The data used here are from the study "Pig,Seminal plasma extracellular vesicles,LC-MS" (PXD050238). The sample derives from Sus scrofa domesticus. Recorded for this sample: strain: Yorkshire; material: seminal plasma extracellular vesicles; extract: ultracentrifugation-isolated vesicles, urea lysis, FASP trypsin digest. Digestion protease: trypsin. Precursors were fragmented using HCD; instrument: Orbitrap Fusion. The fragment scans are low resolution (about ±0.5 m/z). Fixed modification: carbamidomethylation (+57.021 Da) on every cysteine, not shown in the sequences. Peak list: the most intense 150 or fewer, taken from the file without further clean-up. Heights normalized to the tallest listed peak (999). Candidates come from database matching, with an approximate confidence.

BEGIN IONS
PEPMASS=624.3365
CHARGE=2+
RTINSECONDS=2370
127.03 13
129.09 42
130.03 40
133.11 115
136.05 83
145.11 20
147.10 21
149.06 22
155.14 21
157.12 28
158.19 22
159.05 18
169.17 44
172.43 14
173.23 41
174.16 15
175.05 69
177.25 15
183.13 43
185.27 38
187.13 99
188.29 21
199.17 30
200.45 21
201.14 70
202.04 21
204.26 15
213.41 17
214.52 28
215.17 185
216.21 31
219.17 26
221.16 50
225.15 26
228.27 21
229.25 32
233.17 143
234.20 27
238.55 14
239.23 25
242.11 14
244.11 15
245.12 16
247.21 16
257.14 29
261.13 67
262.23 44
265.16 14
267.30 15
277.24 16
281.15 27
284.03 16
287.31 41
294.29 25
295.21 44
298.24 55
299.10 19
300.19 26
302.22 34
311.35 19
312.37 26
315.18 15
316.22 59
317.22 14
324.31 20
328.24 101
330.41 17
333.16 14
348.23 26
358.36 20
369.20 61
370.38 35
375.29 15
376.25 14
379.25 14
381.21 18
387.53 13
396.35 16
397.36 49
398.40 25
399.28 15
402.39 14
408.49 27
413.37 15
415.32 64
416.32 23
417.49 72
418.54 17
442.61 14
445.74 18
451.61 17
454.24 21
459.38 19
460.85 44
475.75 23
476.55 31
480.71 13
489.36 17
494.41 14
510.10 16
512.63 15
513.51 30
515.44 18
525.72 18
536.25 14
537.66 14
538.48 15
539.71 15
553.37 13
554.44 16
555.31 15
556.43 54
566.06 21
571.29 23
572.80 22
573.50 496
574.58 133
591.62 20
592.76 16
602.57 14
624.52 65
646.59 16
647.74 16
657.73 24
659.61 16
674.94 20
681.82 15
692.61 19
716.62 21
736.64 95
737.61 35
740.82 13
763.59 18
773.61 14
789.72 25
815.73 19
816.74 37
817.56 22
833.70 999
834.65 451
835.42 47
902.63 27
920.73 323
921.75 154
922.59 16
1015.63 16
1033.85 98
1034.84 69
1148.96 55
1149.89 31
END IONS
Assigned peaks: 476.55 -> y4, 573.50 -> y5 +P, 736.64 -> y6 +Y, 833.70 -> y7 +P, 920.73 -> y8 +S, 1033.85 -> y9 +L, 215.17 -> b2 +VD, 328.24 -> b3 +L, 415.32 -> b4 +S, 902.63 -> y8-H2O, 397.36 -> b4-H2O, 187.13 -> a2, 136.05 -> imm Y, 416.32 -> b4 M+1, 574.58 -> y5 M+1, 737.61 -> y6 M+1, 834.65 -> y7 M+1, 921.75 -> y8 M+1, 1034.84 -> y9 M+1
Best candidate: VDLSPYPTISR
Certainty: high
Mods: none; Elemental formula: C56H90N14O18; Monoisotopic mass: 1246.6558 Da; Backbone bonds with an ion: 6 of 10; Observed mass: 1246.658 Da; Order not shown by the fragments: V1-D2, T8-R11